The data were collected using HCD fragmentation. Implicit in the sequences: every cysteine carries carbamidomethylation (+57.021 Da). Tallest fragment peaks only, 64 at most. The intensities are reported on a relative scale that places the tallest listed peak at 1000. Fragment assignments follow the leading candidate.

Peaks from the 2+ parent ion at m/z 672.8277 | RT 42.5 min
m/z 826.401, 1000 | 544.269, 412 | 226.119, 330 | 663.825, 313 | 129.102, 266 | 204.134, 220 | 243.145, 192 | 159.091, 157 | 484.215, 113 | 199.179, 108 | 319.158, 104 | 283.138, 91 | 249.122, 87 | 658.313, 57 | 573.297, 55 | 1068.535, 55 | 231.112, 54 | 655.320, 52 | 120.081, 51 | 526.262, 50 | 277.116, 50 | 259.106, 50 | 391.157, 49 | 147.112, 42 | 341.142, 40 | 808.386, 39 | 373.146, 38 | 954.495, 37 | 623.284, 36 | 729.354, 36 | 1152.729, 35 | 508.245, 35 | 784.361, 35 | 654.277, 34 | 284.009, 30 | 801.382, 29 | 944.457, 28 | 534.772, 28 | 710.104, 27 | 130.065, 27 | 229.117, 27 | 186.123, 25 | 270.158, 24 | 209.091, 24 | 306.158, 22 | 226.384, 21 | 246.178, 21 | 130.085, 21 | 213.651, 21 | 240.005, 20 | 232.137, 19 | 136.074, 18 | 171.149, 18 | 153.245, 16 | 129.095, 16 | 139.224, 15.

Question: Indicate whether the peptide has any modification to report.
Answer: Modifications to report: none.

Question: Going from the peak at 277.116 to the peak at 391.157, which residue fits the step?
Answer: With a residue mass of 114.043, asparagine (N) matches the gap of 114.041.

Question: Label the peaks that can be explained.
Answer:
147.112 → y1
204.134 → y2
319.158 → y3
544.269 → y6
658.313 → y7
729.354 → y8
826.401 → y9
954.495 → y10
1068.535 → y11
534.772 → y11(2+)
277.116 → b2
391.157 → b3
801.382 → b7
129.102 → y1-H2O
130.085 → y1-NH3
186.123 → y2-H2O
526.262 → y6-H2O
808.386 → y9-H2O
259.106 → b2-H2O
373.146 → b3-H2O
784.361 → b7-NH3
249.122 → a2
663.825 → p-H2O(2+)
226.119 → internal PGA
243.145 → internal NK
283.138 → internal PAN
341.142 → internal PGAD
508.245 → internal PANPGA
120.081 → immonium F

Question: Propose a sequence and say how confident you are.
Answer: EFNKPANPGADGK, probability 99%

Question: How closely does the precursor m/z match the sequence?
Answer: Calculated m/z: 672.8308; error: -4.6 ppm.